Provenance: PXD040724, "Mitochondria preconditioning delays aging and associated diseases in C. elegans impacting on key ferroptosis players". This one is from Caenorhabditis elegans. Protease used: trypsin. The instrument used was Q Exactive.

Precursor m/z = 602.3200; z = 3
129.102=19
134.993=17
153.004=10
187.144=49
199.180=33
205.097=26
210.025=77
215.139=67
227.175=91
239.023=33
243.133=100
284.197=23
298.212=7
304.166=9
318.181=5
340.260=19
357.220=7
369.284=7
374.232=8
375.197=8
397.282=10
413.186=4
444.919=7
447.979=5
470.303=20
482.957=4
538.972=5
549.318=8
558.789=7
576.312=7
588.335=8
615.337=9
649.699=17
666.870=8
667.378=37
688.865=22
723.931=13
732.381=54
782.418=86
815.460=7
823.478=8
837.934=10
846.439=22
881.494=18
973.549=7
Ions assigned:
ion	m/z
b2	243.133
a2	215.139
y11^2	732.381
y13^2	846.439
y10^2	688.865
y9^2	615.337
y4-H2O	588.335
y8^2	558.789
Peptide candidates:
1) LEVSFIHMLEQFRR (0.90)
Modified residues: none
Molecular formula: C82H129N23O21S
Precursor mass error: -4.0 ppm
Matched intensity: 28%
Protein: Exportin-7 (xpo-7, Q18476)
Taxon: Caenorhabditis elegans